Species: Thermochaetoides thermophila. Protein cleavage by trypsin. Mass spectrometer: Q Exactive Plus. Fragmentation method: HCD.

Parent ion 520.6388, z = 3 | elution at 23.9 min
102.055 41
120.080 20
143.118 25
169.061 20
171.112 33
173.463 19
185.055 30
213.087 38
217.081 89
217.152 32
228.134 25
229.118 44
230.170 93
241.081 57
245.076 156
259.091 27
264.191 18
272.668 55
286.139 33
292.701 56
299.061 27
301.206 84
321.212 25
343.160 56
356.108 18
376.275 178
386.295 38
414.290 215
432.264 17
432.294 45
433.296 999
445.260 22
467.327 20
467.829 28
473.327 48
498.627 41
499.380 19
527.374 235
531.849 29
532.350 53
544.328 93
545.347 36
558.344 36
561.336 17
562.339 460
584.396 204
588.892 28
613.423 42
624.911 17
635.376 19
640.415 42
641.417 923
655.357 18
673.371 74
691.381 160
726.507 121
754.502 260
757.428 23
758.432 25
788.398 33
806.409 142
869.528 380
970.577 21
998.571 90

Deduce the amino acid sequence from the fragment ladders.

A precursor at m/z 520.6388 with charge 3+ means a neutral mass of 1558.895 Da.

y-ion ladder, read starting at the C-terminus, from H2O plus a proton (19.018):
y1 376.275: +357.257 = K(+229.16)
y2 433.296: +57.021 = G
y3 562.339: +129.043 = E
y4 691.381: +129.042 = E
y5 806.409: +115.028 = D
From the end of the y ladder to the whole peptide (MH+): 753.49 = a gap that this step does not resolve

Start at 1.007 (a proton) and follow the b series from the N-terminus:
b1 301.206: +300.199 = A with the terminal +229.16
b2 414.290: +113.084 = L/I
b3 527.374: +113.084 = L/I
b4 584.396: +57.022 = G
b5 641.417: +57.021 = G
b6 754.502: +113.085 = L/I
b7 869.528: +115.026 = D
b8 998.571: +129.043 = E
Difference between MH+ less water and the last b ion: 543.32 = a gap that fits K(+229.16) + W (order open)

The sequence assigned to this spectrum is [TMT6plex]-AILGGLDEEGK[TMT6plex], and its computed mass is 1558.897 Da. Caveat: nothing in these steps tells L from I.

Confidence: high, 99%
Peak assignments:
mz,ion
102.06,E immonium
143.12,internal-LG-CO
171.11,internal-LG
217.08,internal-DE-CO
217.15,y2(2+)
228.13,internal-LGG
229.12,internal-LD
230.17,cleaved tag
241.08,internal-EE-H2O
245.08,internal-DE
259.09,internal-EE
272.67,y3-H2O(2+)
286.14,internal-GLD
301.21,b1
343.16,internal-GGLD
376.28,y1
386.30,a2
414.29,b2
433.30,y2
499.38,a3
527.37,b3
544.33,y3-H2O
562.34,y3
584.40,b4
613.42,a5
641.42,b5
673.37,y4-H2O
691.38,y4
726.51,a6
754.50,b6
788.40,y5-H2O
806.41,y5
869.53,b7
970.58,a8
998.57,b8